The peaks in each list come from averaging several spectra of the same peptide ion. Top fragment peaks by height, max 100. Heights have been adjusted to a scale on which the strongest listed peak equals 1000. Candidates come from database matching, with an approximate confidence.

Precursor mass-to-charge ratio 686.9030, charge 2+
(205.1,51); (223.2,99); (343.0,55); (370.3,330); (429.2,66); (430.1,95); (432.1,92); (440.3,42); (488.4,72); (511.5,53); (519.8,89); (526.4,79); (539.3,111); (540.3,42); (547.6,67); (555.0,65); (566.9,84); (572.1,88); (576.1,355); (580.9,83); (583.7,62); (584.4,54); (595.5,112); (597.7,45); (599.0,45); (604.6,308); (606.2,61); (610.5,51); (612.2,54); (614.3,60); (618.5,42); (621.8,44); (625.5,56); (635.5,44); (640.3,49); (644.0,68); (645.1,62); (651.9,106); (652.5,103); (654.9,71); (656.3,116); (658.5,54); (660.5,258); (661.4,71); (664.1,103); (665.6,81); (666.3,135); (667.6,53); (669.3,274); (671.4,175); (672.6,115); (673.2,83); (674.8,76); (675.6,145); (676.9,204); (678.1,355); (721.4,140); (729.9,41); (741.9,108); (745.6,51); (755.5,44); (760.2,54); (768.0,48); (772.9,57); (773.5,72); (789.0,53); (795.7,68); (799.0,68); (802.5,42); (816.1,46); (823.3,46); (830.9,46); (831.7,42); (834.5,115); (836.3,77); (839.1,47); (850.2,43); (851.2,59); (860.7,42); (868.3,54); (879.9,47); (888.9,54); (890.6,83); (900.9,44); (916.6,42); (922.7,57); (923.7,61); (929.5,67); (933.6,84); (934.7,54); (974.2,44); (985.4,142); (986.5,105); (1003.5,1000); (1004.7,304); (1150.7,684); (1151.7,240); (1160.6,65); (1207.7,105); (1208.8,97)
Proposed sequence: IVQVVLHTLFGF
Confidence: confident
Modifications: none; Elemental formula: C68H105N15O15; Monoisotopic mass: 1371.7915 Da; Share of listed intensity explained: 44%; Bond coverage: 9 of 11; Protein: Nucleoporin nup40 (nup40, O13838); Residues: 360-371; Stretches of unproven order: I1-V2, Q3-V4
Explained peaks:
mz,ion
223.2,y2+
370.3,y3+
584.4,y5+
721.4,y6+
834.5,y7+
933.6,y8+
1160.6,y10+
580.9,y10++
440.3,b4+
539.3,b5+
652.5,b6+
890.6,b8+
1003.5,b9+
1150.7,b10+
576.1,b10++
1207.7,b11+
604.6,b11++
205.1,y2-H2O+
635.5,b6-NH3+
678.1,prec-H2O++
540.3,b5+ isotope
934.7,y8+ isotope
1151.7,b10+ isotope
1208.8,b11+ isotope

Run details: Taxon: Schizosaccharomyces pombe. The technique used to fragment the peptides was CID. Low-resolution MS/MS; allow 0.5 m/z on fragment masses.